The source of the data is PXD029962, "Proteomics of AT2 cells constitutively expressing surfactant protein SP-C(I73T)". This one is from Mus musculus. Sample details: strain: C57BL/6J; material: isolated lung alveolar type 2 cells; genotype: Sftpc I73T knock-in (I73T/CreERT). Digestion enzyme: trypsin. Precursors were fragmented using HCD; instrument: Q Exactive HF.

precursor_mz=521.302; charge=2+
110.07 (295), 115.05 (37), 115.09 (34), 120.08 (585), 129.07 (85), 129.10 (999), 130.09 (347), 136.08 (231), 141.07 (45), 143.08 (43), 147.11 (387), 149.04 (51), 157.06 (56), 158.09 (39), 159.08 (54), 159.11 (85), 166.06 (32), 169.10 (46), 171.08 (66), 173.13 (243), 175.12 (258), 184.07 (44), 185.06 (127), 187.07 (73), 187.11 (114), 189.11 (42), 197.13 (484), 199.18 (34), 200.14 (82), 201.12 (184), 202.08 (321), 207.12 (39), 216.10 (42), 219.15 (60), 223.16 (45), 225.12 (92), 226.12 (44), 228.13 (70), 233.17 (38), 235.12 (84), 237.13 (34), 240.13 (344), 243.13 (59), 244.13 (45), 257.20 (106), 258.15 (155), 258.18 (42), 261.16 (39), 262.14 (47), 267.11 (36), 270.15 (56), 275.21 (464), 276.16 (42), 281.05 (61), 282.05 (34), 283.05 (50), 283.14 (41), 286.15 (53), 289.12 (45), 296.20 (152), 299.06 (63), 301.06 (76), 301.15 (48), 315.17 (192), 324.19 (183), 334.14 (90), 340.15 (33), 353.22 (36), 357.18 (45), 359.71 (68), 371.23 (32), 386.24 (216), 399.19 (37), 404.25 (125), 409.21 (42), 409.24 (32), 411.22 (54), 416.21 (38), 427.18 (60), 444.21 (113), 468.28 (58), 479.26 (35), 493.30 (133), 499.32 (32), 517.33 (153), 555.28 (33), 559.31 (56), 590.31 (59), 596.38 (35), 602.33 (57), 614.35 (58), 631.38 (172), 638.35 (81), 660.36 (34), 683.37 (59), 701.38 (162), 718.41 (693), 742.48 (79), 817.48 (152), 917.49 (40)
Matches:
#1 [Gln->pyro-Glu]-QIVSNLEKK: 50%
#2 [Gln->pyro-Glu]-QLVSNLEKK: 50%
Labelled peaks (best match): 129.10 y1-H2O, 718.41 y6, 197.13 a2, 275.21 y2, 147.11 y1, 130.09 y1-NH3, 386.24 y3-H2O, 315.17 int(SNL), 324.19 b3, 631.38 y5, 701.38 y6-NH3, 517.33 y4, 296.20 a3, 817.48 y7, 404.25 y3, 444.21 int(SNLE), 257.20 y2-H2O, 225.12 b2, 638.35 b6, 359.71 y6++, 614.35 y5-NH3, 411.22 b4, 301.15 int(VSN), 357.18 int(NLE), 258.18 y2-NH3, 283.14 int(VSN-H2O), 353.22 int(LEK-H2O), 499.32 y4-H2O, 409.24 y7++, 371.23 int(LEK)